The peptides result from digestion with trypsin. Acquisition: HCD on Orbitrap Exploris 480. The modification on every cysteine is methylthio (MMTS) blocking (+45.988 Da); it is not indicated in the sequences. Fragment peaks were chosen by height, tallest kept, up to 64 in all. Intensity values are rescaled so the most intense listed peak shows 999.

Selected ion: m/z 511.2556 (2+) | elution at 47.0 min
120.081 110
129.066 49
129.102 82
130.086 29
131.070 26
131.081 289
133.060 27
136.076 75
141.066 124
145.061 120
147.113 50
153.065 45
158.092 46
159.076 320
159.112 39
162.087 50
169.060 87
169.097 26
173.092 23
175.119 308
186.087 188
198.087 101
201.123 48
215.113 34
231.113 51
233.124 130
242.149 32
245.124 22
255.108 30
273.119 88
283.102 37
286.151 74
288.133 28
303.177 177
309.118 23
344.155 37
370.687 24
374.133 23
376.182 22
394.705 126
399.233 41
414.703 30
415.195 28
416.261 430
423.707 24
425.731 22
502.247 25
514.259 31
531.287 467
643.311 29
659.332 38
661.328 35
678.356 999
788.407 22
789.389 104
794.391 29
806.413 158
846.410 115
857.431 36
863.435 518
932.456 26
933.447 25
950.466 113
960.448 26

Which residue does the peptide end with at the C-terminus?
R, that is, arginine.

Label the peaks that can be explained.
  175.12 y1+ +R
  303.18 y2+ +Q
  416.26 y3+ +L
  531.29 y4+ +D
  678.36 y5+ +F
  806.41 y6+ +Q
  863.44 y7+ +G
  950.47 y8+ +S
  159.08 b2+ +AS
  344.16 b4+ +GQ
  158.09 y1-NH3+
  286.15 y2-NH3+
  399.23 y3-NH3+
  514.26 y4-NH3+
  661.33 y5-NH3+
  788.41 y6-H2O+
  789.39 y6-NH3+
  394.71 y6-H2O++
  846.41 y7-NH3+
  423.71 y7-NH3++
  932.46 y8-H2O+
  933.45 y8-NH3+
  141.07 b2-H2O+
  198.09 b3-H2O+
  131.08 a2+
  502.25 prec-H2O++
  145.06 internal SG
  186.09 internal GQ
  242.15 internal LQ
  255.11 internal SGQ-H2O
  273.12 internal SGQ
  120.08 Imm-F

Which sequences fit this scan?
ASGQFDLQR
Certainty: almost certain
Other possibilities: none found

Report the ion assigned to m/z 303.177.
The peak at m/z 303.177 is assigned to y2+, which represents the last 2 residues (QR), charge 1+.

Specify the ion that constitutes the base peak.
m/z 678.356 is labelled y5+, which refers to the last 5 residues (FDLQR), charge 1+.

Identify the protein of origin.
Alpha-type protein kinase domain-containing protein (AXG93_1420s1030, A0A176VWR4), residues 53 to 61 (other genes whose proteins hold it: 1).

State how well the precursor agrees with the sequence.
The theoretical m/z is 511.2567, which gives an error of -2.2 ppm.